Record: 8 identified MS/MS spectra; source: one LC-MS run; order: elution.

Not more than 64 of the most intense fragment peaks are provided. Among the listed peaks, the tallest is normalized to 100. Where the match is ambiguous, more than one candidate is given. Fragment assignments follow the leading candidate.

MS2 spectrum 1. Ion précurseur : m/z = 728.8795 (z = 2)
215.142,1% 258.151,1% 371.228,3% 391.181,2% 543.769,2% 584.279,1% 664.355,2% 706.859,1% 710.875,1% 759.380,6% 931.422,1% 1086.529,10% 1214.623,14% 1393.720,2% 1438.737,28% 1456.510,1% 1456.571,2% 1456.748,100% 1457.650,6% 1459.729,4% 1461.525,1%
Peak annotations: 215.142 is a(2), 371.228 is b(3), 391.181 is y(3), 543.769 is y(10)++, 664.355 is y(12)++, 759.380 is y(7), 1086.529 is y(10), 1214.623 is y(11), 1456.748 is prec
Peptide: EIKPETPGTIDEK (probable)

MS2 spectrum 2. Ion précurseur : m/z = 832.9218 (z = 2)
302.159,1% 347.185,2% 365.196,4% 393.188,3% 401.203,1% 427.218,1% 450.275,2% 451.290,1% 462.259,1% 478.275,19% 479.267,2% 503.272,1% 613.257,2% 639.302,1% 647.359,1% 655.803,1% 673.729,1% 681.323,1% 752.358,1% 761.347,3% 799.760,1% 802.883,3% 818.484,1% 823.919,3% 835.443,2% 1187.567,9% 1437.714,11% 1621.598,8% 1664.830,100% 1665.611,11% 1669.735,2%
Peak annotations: 347.185 is b(3)-H2O, 365.196 is b(3), 427.218 is internal LPSE, 478.275 is b(4), 761.347 is y(7), 823.919 is prec-H2O++, 1187.567 is y(11), 1437.714 is y(13), 1664.830 is prec
Peptide: LNHLPSELSGGEQQR (probable)

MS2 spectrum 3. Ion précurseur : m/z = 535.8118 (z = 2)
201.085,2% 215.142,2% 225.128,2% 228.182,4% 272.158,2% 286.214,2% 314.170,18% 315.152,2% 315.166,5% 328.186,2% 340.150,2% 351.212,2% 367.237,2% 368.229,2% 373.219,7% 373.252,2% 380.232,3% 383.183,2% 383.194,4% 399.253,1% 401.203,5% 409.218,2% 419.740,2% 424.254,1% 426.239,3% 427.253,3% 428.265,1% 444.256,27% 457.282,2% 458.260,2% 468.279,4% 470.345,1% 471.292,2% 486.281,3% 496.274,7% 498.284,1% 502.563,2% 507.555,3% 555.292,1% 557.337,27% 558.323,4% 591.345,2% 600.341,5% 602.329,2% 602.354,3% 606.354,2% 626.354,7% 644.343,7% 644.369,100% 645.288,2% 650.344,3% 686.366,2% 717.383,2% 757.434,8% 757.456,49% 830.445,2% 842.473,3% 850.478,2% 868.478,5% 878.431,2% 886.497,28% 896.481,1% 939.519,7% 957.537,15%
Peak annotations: 201.085 is internal AE, 272.158 is internal SLA, 314.170 is b(3), 373.219 is y(3), 401.203 is internal AELS, 427.253 is b(4), 444.256 is y(4), 496.274 is b(5)-H2O, 557.337 is y(5), 626.354 is y(6)-H2O, 644.369 is y(6), 757.456 is y(7), 868.478 is y(8)-H2O, 886.497 is y(8), 939.519 is y(9)-H2O, 957.537 is y(9)
Peptide: IAELSLATPR (confident)

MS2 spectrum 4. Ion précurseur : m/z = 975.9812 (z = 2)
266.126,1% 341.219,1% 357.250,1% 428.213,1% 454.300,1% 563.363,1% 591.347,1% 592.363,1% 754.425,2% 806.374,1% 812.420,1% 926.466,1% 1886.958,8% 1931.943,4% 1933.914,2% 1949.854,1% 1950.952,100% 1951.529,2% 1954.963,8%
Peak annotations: 341.219 is b(3), 454.300 is b(4), 754.425 is b(6), 926.466 is b(8), 1950.952 is prec
Peptide: LINLHYGDM[Oxidation]TDSSSLIR (probable)

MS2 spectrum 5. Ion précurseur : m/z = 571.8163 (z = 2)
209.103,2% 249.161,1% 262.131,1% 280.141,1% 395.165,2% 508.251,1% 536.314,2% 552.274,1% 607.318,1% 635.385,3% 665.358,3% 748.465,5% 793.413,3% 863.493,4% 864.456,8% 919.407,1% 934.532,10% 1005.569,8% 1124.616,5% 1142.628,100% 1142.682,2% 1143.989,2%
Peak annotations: 209.103 is b(2), 262.131 is b(3)-H2O, 280.141 is b(3), 395.165 is b(4), 508.251 is b(5), 536.314 is y(4), 607.318 is b(6), 635.385 is y(5), 748.465 is y(6), 863.493 is y(7), 934.532 is y(8), 1005.569 is y(9), 1142.628 is prec
Peptide: HAADLVTFIR (confident)
Probably co-isolated: YLAQIEFTR, charge 2, m/z 570.80; its peaks: 552.274 is y(4), 665.358 is y(5), 793.413 is y(6), 864.456 is y(7)

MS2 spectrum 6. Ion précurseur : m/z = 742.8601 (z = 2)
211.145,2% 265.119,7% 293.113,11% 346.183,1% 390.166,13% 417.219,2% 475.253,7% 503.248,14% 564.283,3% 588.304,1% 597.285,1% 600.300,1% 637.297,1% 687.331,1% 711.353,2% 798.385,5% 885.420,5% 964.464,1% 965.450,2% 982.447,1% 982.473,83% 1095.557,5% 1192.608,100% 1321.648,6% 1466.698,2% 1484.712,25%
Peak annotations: 211.145 is internal PL, 265.119 is a(2), 293.113 is b(2), 346.183 is y(3), 390.166 is b(3), 417.219 is y(4), 475.253 is a(4), 503.248 is b(4), 564.283 is y(5), 600.300 is b(5), 637.297 is internal PSSFFA, 687.331 is b(6), 711.353 is y(6), 798.385 is y(7), 885.420 is y(8), 964.464 is y(9)-H2O, 965.450 is y(9)-NH3, 982.473 is y(9), 1095.557 is y(10), 1192.608 is y(11), 1321.648 is y(12), 1484.712 is prec
Peptide: YEPLPSSFFAGNR (confident)

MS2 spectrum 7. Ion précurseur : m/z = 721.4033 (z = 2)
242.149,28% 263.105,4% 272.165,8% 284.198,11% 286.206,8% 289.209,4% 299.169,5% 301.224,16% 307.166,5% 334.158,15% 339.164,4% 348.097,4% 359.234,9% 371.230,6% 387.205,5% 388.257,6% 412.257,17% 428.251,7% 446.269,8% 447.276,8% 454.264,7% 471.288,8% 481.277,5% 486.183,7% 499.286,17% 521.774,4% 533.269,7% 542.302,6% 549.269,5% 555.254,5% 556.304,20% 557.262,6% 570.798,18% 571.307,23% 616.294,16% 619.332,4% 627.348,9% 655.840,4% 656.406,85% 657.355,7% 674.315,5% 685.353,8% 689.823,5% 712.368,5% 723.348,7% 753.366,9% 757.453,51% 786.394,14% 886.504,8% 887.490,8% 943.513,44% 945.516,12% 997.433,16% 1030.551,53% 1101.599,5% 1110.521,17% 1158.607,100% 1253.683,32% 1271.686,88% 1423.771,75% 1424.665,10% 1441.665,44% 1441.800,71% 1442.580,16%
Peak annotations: 242.149 is internal LQ, 284.198 is b(3), 359.234 is y(3), 412.257 is b(4), 446.269 is y(4), 471.288 is a(5), 481.277 is b(5)-H2O, 499.286 is b(5), 556.304 is b(6), 570.798 is y(11)-H2O++, 627.348 is y(12)-H2O++, 656.406 is y(6), 657.355 is a(7), 685.353 is b(7), 757.453 is y(7), 786.394 is b(8), 886.504 is y(8), 943.513 is y(9), 1030.551 is y(10), 1158.607 is y(11), 1253.683 is y(12)-H2O, 1271.686 is y(12), 1441.800 is prec
Peptide: GILQSGETPLSALR (confident)

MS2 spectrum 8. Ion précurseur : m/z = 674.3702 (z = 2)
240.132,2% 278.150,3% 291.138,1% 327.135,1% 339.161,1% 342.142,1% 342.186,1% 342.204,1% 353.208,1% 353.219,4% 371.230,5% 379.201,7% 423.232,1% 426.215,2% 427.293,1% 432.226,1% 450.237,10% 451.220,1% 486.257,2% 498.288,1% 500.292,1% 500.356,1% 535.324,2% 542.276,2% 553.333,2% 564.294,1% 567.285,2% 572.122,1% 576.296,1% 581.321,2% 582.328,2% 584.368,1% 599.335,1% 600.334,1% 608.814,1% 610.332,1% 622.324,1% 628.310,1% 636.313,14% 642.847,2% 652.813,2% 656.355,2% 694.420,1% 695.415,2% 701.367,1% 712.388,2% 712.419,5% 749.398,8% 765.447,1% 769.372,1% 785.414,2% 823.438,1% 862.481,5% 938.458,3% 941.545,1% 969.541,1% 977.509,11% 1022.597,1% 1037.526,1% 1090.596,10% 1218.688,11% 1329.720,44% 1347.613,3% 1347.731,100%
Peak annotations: 240.132 is b(2)-H2O, 278.150 is y(2), 342.204 is internal LDL, 353.219 is b(3)-H2O, 371.230 is b(3), 379.201 is y(3), 423.232 is y(7)-NH3++, 432.226 is y(4)-H2O, 450.237 is y(4), 486.257 is b(4), 581.321 is b(5)-H2O, 599.335 is b(5), 636.313 is y(5), 694.420 is b(6)-H2O, 712.419 is b(6), 749.398 is y(6), 862.481 is y(7), 941.545 is a(8), 969.541 is b(8), 977.509 is y(8), 1090.596 is y(9), 1218.688 is y(10), 1347.731 is prec
Peptide: EKLDLIWATMK (confident)

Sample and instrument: Derived from Akkermansia muciniphila ATCC BAA-835. Recorded for this sample: strain: ATCC BAA-835; treatment: monoculture; medium: BHI base medium; material: cell pellet; time: 24 h. Proteolytic enzyme: trypsin. Source instrument: timsTOF Pro.